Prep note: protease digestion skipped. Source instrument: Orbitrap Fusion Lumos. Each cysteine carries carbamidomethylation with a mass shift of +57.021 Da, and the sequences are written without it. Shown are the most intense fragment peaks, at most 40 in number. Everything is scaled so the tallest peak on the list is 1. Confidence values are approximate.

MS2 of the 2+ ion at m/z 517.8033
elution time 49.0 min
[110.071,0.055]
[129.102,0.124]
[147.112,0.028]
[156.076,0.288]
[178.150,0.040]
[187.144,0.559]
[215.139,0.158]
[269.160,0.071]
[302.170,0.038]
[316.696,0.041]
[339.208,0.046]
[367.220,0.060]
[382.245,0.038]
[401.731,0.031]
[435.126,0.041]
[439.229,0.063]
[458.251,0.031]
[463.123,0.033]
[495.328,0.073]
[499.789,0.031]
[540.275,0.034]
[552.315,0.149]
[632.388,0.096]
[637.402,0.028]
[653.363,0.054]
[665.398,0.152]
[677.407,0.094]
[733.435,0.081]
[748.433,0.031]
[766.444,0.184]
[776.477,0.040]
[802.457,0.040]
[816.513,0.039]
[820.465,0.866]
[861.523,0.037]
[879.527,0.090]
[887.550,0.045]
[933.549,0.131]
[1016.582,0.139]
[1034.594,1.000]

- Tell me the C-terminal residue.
  Histidine, H.

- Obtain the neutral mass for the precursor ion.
  1033.592 Da, from (m/z − 1.00728) × 2.

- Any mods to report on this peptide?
  No.

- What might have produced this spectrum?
  TLSTHLLIH
Reliability: 99%
Also possible: none

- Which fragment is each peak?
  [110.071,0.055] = Imm-H
[129.102,0.124] = none
[147.112,0.028] = none
[156.076,0.288] = y1
[178.150,0.040] = none
[187.144,0.559] = a2
[215.139,0.158] = b2
[269.160,0.071] = y2
[302.170,0.038] = b3
[316.696,0.041] = y5²⁺
[339.208,0.046] = none
[367.220,0.060] = y6²⁺
[382.245,0.038] = y3
[401.731,0.031] = y7-H2O²⁺
[435.126,0.041] = none
[439.229,0.063] = int LSTH
[458.251,0.031] = none
[463.123,0.033] = none
[495.328,0.073] = y4
[499.789,0.031] = none
[540.275,0.034] = b5
[552.315,0.149] = none
[632.388,0.096] = y5
[637.402,0.028] = none
[653.363,0.054] = b6
[665.398,0.152] = none
[677.407,0.094] = none
[733.435,0.081] = y6
[748.433,0.031] = b7-H2O
[766.444,0.184] = b7
[776.477,0.040] = none
[802.457,0.040] = y7-H2O
[816.513,0.039] = none
[820.465,0.866] = y7
[861.523,0.037] = b8-H2O
[879.527,0.090] = b8
[887.550,0.045] = none
[933.549,0.131] = y8
[1016.582,0.139] = none
[1034.594,1.000] = p

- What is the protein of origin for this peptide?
  Zinc finger protein Gfi-1b (GFI1B, Q5VTD9), residues 234 to 242; number of other genes with the same peptide: 1.

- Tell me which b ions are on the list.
  b2, b3, b5, b6, b7 and b8.